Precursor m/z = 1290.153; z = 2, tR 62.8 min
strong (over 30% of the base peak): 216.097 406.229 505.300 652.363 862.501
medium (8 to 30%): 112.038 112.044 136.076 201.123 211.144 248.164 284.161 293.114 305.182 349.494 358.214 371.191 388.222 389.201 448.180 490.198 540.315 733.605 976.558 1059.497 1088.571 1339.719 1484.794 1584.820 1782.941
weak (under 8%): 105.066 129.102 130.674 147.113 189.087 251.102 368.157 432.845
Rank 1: TSLSQYESVTGSYSLNPIFVTGTK
Probability: 0.99
Next best: nothing close
Mods: none | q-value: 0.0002 | Source protein: Lipoprotein (TPE_1551, S6A431) | Residues the ladder does not order: T1-S2, L3-S4, Q5-V9, T10-S12, Y13-L15, P17-I18
Marked peaks: 147.113 y1 +K | 248.164 y2 +T | 305.182 y3 +G | 406.229 y4 +T | 505.300 y5 +V | 652.363 y6 +F | 862.501 y8 +PI | 976.558 y9 +N | 1339.719 y12 +YSL | 1584.820 y15 +TGS | 189.087 b2 +TS | 389.201 b4 +LS | 129.102 y1-H2O | 388.222 y4-H2O | 284.161 b3-H2O | 371.191 b4-H2O | 201.123 internal SL | 211.144 internal PI | 216.097 internal SQ | 251.102 internal SY | 293.114 internal YE | 358.214 internal PIF | 136.076 imm Y

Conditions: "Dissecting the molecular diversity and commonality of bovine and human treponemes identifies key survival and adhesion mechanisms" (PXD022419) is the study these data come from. Conditions of this sample: organism: Treponema pedis; material: cell pellet. The sample was digested using trypsin. Measurements were performed with Q Exactive as the instrument.